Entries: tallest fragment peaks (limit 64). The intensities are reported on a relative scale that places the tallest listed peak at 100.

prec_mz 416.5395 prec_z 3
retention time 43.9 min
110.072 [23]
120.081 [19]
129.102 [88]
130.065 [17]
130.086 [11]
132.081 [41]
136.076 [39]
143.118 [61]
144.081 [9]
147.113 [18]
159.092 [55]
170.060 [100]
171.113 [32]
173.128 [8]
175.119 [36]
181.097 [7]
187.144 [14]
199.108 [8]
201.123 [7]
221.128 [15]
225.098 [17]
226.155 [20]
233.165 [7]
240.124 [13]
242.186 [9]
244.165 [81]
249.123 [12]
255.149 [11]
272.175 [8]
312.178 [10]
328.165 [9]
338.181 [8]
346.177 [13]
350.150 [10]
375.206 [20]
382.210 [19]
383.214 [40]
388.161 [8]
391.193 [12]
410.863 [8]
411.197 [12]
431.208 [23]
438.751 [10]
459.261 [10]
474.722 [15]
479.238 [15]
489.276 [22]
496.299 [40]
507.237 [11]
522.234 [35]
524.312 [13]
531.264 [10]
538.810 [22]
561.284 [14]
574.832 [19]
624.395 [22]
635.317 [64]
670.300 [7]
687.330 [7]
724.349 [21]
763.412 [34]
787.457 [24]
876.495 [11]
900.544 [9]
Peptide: WLSHYWMPK
Confidence: 99%
Mods: none; Calculated monoisotopic mass: 1246.5957 Da; Precursor mass error: +0.7 ppm; Bond coverage: 8 of 8; Taxon: Homo sapiens; Measured neutral mass: 1246.597 Da; Order not shown by the fragments: none
Labelled peaks: y1-H2O 129.10, y2 244.17, imm. W 159.09, imm. Y 136.08, y6++ 431.21, imm. H 110.07, y5 724.35, y2-H2O 226.16, y3 375.21, y1 147.11, y7++ 474.72, y4 561.28, p-NH3+++ M+1 411.20, y1-NH3 130.09, y8++ 531.26, int(SHY) 388.16, int(LSH) 338.18, a2 272.18, p-NH3+++ 410.86, b5 687.33

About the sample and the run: Sample from Homo sapiens. MS2 fragmentation method: HCD.